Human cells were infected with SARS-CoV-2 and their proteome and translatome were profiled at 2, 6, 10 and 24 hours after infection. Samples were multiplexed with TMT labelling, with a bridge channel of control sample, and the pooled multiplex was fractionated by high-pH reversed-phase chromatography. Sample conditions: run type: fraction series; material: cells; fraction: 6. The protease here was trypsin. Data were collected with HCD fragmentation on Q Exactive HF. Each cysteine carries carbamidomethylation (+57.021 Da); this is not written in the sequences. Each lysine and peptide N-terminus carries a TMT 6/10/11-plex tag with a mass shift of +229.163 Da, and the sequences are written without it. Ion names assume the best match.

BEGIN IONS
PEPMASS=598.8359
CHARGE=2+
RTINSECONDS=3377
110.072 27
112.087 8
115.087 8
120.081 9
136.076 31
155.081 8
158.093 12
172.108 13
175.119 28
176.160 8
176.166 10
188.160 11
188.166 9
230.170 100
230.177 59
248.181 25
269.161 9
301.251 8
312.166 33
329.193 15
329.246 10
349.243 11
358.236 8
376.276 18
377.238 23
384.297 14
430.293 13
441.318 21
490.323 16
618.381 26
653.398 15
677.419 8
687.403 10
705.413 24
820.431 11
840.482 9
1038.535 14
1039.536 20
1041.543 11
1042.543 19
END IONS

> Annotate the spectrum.
175.119 → y1
329.193 → y3
820.431 → y7
377.238 → b1
490.323 → b2
618.381 → b3
705.413 → b4
158.093 → y1-NH3
312.166 → y3-NH3
687.403 → b4-H2O
349.243 → a1
677.419 → a4
112.087 → R-NH3 immonium
120.081 → F immonium
136.076 → Y immonium
230.170 → whole tag

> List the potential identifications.
FLQSYPGR
Confidence: 0.99
Lower-ranked matches: none found

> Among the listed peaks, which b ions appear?
b1, b2, b3 and b4.